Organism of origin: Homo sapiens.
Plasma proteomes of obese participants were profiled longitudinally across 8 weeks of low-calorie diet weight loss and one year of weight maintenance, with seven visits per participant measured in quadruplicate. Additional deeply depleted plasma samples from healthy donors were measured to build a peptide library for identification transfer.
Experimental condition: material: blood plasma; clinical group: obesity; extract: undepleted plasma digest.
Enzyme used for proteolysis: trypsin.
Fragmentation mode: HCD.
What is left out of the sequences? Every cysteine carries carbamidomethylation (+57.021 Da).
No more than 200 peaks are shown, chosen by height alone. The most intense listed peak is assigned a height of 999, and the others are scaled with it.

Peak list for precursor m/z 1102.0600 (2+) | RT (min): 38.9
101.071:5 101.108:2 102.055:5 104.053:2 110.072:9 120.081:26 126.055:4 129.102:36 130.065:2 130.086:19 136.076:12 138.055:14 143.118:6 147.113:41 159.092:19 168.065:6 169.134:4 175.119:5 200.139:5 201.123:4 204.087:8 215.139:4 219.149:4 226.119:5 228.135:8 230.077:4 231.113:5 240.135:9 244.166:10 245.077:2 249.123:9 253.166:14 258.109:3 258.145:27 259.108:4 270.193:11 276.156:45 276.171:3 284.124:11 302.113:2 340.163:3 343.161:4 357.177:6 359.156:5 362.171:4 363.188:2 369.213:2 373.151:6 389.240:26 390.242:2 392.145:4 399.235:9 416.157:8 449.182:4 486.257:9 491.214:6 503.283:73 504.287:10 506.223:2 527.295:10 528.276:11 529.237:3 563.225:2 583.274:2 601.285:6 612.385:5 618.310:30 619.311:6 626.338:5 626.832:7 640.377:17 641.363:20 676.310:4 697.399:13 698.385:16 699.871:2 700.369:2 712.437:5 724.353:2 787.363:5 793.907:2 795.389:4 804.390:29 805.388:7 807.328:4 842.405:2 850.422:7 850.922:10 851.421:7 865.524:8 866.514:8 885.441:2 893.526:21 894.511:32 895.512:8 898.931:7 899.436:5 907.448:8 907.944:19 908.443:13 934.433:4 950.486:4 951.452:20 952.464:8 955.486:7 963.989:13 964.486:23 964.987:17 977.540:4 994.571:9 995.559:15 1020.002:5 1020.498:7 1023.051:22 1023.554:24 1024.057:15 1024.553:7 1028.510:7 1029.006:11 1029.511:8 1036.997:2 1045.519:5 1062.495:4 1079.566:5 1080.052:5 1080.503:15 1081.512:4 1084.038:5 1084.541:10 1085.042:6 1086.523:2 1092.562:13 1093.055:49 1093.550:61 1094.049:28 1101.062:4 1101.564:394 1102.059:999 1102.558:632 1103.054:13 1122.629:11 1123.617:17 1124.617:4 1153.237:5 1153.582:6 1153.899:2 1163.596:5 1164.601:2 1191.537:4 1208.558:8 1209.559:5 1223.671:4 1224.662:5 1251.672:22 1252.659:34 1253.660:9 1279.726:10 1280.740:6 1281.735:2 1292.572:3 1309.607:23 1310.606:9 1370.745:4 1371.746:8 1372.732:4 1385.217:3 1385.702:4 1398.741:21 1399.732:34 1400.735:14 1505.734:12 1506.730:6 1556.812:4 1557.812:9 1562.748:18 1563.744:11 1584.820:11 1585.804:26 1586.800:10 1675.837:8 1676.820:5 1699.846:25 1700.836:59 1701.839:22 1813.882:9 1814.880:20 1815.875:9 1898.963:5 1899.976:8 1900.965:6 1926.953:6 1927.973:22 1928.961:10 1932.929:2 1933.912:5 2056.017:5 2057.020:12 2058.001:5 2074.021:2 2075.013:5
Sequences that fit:
- LREQ(deam)LGPVTQEFWDNLEK	good
- LREQLGPVTQEFWDNLEK via the M+1 peak	speculative
Modifications: deamidation on Q4
Theoretical neutral mass: 2202.0957 Da
Mass error: +4.4 ppm
Explained intensity: 75%
Protein: Apolipoprotein A-I (APOA1, P02647)
Location: 84-101
Species: Homo sapiens
Neutral mass: 2202.105 Da
Order taken from the database: P7-V8
Marked peaks (best match): precursor++ at 1102.06; precursor++ 13C at 1102.56; y4 at 503.28; precursor-H2O++ 13C at 1093.55; b14 at 1700.84; precursor-H2O++ at 1093.06; y2 at 276.16; y1 at 147.11; y1-H2O at 129.10; b12 at 1399.73; b11 at 1252.66; b8 at 894.51; y5 at 618.31; y6 at 804.39; precursor-H2O++ 13C2 at 1094.05; y2-H2O at 258.15; F immonium at 120.08; y3 at 389.24; b13 at 1585.80; y10 at 1309.61; b16++ at 964.49; b14 13C at 1701.84; b16 at 1927.97; y7 at 951.45; b5 at 641.36; b15 at 1814.88; b15++ at 907.94; W immonium at 159.09; y1-NH3 at 130.09; y13 at 1562.75; b10 at 1123.62; b16++ 13C at 964.99; b6 at 698.39; y8 at 1080.50; b9 at 995.56; b2-NH3 at 253.17; b12 13C at 1400.74; precursor++ 13C2 at 1103.05; b15++ 13C at 908.44; b17 at 2057.02; y12 at 1505.73; b4 at 528.28; b17++ at 1029.01; b2 at 270.19; y13 13C at 1563.74; b14++ at 850.92; y4 13C at 504.29; b13 13C at 1586.80; b16 13C at 1928.96; a13 at 1557.81; y4-NH3 at 486.26; b15 13C at 1815.88; b11 13C at 1253.66; y10 13C at 1310.61; b3 at 399.24; a16 at 1899.98; a8 at 866.51; y7 13C at 952.46; NL internal at 228.14; b8 13C at 895.51; y14 at 1675.84; y9 at 1208.56; b17++ 13C at 1029.51; WDN internal at 416.16; b14++ 13C at 851.42; y6 13C at 805.39; b11++ at 626.83; b17-H2O++ 13C at 1020.50; b16-H2O++ at 955.49; b15-H2O++ at 898.93; y12 13C at 1506.73; y5-NH3 at 601.29; a16 13C at 1900.97; NLE internal at 357.18; y5 13C at 619.31; Q immonium at 101.07; b17-H2O++ at 1020.00; y9 13C at 1209.56; b15-H2O++ 13C at 899.44; NL-CO internal at 200.14; y6-NH3 at 787.36; a11 at 1224.66; y16 at 1933.91; E immonium at 102.06; y17++ at 1045.52; TQE internal at 359.16; y8 13C at 1081.51; b10 13C at 1124.62; y8-H2O at 1062.50; y9-NH3 at 1191.54; FWD internal at 449.18; y7-NH3 at 934.43; DN internal at 230.08; b9-H2O at 977.54; DNL internal at 343.16; VT internal at 201.12; y10-NH3 at 1292.57; QE internal at 258.11; y3 13C at 390.24; WD internal at 302.11; TQEF internal at 506.22; FWDN internal at 563.23; K immonium at 101.11; y17-NH3++ at 1037.00; b14-NH3++ at 842.41